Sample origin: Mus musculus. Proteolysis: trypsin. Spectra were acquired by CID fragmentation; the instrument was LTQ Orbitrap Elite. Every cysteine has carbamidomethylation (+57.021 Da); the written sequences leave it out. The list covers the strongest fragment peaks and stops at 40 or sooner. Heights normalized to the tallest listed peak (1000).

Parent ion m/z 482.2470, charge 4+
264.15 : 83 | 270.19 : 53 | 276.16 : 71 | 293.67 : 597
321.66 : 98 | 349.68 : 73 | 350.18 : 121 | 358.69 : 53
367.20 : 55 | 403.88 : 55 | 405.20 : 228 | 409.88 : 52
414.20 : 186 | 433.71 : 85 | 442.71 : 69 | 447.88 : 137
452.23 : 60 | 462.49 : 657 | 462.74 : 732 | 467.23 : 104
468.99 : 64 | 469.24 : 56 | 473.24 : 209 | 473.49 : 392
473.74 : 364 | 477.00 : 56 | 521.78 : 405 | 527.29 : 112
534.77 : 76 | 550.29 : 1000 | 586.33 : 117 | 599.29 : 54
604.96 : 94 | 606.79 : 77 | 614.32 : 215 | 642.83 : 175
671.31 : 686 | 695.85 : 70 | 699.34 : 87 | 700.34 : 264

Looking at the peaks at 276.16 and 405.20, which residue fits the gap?
Spacing 129.04 -> glutamate (E), residue mass 129.04.

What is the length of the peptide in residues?
The peptide is 17 residues long.

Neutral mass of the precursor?
1924.959 Da, i.e. (m/z − 1.00728) × 4.

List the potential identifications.
IRQEDGQGPRPSSIEEK
Assignment confidence: firm, 99%
Other contenders: none

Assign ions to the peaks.
b4^2 (264.15); b2 (270.19); y2 (276.16); b5^2 (321.66); b6^2 (350.18); y10^3 (367.20); y3 (405.20); y11^3 (409.88); b7^2 (414.20); b8-H2O^2 (433.71); b8^2 (442.71); y13^3 (467.23); y9^2 (521.78); b4 (527.29); y10^2 (550.29); y16^3 (604.96); y11^2 (614.32); y12^2 (642.83); b13-H2O^2 (695.85); b6 (699.34); y13^2 (700.34)

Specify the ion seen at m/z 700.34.
m/z 700.34, ion y13^2, the last 13 residues (DGQGPRPSSIEEK), charge 2+.